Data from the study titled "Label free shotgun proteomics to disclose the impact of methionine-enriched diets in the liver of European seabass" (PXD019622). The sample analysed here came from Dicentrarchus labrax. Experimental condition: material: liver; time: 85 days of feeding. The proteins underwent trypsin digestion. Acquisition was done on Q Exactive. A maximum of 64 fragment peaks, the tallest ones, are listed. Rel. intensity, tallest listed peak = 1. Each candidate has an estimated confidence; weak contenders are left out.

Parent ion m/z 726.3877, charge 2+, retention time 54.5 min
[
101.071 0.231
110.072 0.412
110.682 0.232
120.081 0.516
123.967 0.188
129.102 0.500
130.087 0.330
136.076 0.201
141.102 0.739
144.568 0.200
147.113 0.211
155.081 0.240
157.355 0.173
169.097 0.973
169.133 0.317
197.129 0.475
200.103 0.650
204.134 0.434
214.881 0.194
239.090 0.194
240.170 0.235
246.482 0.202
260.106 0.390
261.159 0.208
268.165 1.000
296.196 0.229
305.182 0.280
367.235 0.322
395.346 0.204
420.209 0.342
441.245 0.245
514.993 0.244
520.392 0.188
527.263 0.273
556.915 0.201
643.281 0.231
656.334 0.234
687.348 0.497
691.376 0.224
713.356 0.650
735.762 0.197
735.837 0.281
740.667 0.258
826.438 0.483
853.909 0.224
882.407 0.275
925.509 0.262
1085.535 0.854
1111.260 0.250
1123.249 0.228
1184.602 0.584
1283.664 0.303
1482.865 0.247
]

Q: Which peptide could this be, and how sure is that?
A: APVVC(cam)VLGHVDTGK
Chance of being right: 99%

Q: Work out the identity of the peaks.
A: 110.072 Imm-H, 129.102 y1-H2O, 130.087 y1-NH3, 141.102 a2, 147.113 y1, 169.097 b2, 169.133 int PV-CO, 197.129 int PV, 204.134 y2, 240.170 a3, 260.106 int VC(cam), 268.165 b3, 296.196 int PVV, 305.182 y3, 367.235 b4, 420.209 y4, 527.263 b5, 656.334 y6, 713.356 y7, 826.438 y8, 925.509 y9, 1085.535 y10, 1184.602 y11, 1283.664 y12

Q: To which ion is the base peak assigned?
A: The ion b3 gives the peak at m/z 268.165; it corresponds to the first 3 residues (APV), charge 1+.

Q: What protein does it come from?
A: Eukaryotic translation initiation factor 5B (eif5b, A0A8C4DPE4), residues 613 to 626.

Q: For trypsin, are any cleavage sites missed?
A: The peptide contains none.